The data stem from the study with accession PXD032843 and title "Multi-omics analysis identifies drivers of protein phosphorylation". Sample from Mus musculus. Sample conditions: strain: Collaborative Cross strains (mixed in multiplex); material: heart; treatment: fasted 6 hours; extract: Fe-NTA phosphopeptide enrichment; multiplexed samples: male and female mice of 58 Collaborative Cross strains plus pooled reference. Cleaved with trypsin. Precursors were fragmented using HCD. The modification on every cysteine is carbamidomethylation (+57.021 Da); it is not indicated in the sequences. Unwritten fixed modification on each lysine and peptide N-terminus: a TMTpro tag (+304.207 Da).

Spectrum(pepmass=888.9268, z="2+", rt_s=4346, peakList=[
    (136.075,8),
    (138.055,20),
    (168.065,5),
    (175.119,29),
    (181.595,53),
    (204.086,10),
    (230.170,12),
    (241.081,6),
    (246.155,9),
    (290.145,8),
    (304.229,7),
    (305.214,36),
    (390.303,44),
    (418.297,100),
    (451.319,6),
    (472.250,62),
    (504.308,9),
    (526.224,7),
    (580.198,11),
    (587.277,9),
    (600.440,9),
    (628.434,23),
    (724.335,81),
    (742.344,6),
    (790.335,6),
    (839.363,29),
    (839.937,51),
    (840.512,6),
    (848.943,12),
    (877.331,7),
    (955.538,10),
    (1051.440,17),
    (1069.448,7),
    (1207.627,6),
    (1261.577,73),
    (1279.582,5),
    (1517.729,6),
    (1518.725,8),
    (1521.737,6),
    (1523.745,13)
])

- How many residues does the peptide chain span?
  Number of residues: 12.

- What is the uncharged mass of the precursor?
  With 1.00728 as the proton mass, (m/z − 1.00728) × 2 = 1775.839 Da.

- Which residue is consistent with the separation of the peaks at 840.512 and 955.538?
  The distance between the peaks is 115.026, which fits the residue mass of aspartate (D), 115.027.

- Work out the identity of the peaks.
  175.12: y1 +R; 290.15: y2 +D; 418.30: b1 +L; 628.43: b3 +PL; 840.51: b5 +PD; 955.54: b6 +D; 1207.63: b8 +HD; 472.25: y4-98; 587.28: y5-98; 724.34: y6-98; 839.36: y7-98; 1051.44: y9-98; 526.22: y9-98^2; 1261.58: y11-98; 390.30: a1; 600.44: a3; 839.94: precursor-98^2; 580.20: internal PDDHD; 305.21: cleaved tag

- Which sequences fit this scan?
  LPLPDDHDLS[+79.9663]DR
How sure: 99%

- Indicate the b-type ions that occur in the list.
  b1, b3, b5, b6 and b8.

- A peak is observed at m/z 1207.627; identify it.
  m/z 1207.627 represents b8, namely the first 8 residues (LPLPDDHD), charge 1+.

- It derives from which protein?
  Isoform 2 of Nesprin-1 (Syne1, Q6ZWR6-2), residues 368 to 379 (not unique: other genes encoding it, 2).